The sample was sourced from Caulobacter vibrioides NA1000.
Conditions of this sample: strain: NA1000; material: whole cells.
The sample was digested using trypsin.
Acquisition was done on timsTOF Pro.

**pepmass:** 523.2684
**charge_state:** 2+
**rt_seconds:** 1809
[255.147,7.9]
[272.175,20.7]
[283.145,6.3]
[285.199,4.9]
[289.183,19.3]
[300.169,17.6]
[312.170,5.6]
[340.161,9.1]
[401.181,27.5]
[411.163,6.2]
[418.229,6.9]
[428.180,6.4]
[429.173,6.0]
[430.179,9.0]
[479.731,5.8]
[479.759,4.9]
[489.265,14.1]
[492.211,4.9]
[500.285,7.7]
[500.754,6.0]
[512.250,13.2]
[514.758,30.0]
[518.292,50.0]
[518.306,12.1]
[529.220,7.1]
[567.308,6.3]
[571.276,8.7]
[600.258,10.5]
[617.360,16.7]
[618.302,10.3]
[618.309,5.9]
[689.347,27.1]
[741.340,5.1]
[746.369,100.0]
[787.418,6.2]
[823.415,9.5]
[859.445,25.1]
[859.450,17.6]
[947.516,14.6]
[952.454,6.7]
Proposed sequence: WLGAEAEAAK (99%)
Modified residues: none | Elemental formula: C47H72N12O15 | Calculated monoisotopic mass: 1044.5240 Da | Share of listed intensity explained: 45% | Bond coverage: 7 of 9 | Species: Caulobacter vibrioides | Precursor neutral mass: 1044.522 Da | Residues whose order the peaks leave open: A8-K10
Explained peaks: 289.183 y3+ | 418.229 y4+ | 489.265 y5+ | 618.309 y6+ | 689.347 y7+ | 746.369 y8+ | 859.450 y9+ | 300.169 b2+ | 272.175 a2+ | 514.758 parent-NH3++